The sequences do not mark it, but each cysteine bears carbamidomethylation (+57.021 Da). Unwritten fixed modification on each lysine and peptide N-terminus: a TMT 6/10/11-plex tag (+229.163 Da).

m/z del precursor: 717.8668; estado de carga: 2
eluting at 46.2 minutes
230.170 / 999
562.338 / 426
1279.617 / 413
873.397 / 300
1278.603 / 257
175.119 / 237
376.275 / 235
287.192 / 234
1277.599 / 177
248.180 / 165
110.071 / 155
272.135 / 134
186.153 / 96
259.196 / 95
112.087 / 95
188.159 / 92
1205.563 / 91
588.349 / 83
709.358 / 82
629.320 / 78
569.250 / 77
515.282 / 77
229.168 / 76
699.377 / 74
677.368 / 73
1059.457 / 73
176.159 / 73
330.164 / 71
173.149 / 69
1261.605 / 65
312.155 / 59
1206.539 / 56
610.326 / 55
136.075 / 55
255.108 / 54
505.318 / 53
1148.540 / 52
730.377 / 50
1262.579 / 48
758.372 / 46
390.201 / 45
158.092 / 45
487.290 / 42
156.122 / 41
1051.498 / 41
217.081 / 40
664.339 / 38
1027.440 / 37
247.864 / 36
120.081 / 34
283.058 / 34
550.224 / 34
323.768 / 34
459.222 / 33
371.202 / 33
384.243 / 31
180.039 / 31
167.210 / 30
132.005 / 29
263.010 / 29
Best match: GPMNEDGEK [0.75]
Observed mass: 1433.719 Da
Explained peaks: [(376.275, "y1"), (505.318, "y2"), (562.338, "y3"), (677.368, "y4"), (1051.498, "y7"), (1148.540, "y8"), (287.192, "b1"), (384.243, "b2"), (515.282, "b3"), (629.320, "b4"), (758.372, "b5"), (873.397, "b6"), (1059.457, "b8"), (259.196, "a1"), (487.290, "a3"), (730.377, "a5"), (709.358, "precursor-NH3^2"), (230.170, "whole tag")]

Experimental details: The sample originates from Bos taurus. Sample conditions: strain: Holstein; material: blood plasma. Proteins were cut into peptides with trypsin. Instrument: Q Exactive Plus.